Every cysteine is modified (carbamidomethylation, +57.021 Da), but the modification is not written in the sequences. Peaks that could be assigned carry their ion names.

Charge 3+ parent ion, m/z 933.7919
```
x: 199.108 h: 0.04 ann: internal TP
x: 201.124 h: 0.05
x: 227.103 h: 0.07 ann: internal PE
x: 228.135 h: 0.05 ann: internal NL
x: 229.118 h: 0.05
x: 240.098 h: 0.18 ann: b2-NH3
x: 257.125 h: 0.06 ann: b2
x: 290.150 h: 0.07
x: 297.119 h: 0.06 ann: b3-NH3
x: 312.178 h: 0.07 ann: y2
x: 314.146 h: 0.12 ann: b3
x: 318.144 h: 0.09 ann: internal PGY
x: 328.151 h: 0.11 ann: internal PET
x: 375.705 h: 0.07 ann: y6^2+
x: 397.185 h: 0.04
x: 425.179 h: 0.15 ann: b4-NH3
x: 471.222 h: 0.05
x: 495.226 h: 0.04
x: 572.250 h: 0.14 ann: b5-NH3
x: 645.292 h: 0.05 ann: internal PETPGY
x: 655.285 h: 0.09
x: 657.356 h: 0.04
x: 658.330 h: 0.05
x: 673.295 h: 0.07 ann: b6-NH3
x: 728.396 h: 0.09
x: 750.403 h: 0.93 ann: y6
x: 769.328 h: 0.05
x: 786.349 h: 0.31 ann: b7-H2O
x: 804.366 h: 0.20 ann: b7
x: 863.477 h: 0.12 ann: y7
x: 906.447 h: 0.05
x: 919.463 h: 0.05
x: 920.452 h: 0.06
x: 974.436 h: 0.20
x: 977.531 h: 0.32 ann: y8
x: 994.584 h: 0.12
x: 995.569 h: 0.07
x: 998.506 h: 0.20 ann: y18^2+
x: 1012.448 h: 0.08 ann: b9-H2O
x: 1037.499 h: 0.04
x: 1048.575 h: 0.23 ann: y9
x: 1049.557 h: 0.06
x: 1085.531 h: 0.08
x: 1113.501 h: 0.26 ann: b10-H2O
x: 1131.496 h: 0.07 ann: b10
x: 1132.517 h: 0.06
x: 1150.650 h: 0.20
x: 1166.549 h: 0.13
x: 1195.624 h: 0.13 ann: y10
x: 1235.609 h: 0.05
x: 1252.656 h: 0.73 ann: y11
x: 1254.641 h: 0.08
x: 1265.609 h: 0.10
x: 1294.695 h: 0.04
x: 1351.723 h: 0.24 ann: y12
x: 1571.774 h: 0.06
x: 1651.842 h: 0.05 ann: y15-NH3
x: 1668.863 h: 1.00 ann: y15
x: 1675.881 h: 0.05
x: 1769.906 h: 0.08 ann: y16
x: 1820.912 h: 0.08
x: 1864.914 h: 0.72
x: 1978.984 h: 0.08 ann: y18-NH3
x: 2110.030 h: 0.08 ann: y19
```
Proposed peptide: QQGQFTNPETPGYVGFANLPNQVHR
ID confidence: 99%
Modifications: none
Precursor error: +0.5 ppm
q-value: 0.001
Taxon: Danio rerio

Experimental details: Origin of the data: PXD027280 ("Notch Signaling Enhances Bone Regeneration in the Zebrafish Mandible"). The sample is from Danio rerio. Recorded for this sample: material: regenerating mandible tissue. Peptides were generated by digestion with trypsin. Mass spectrometer: Q Exactive HF. Fragment peaks have been charge-reduced to 1+ wherever their charge could be determined.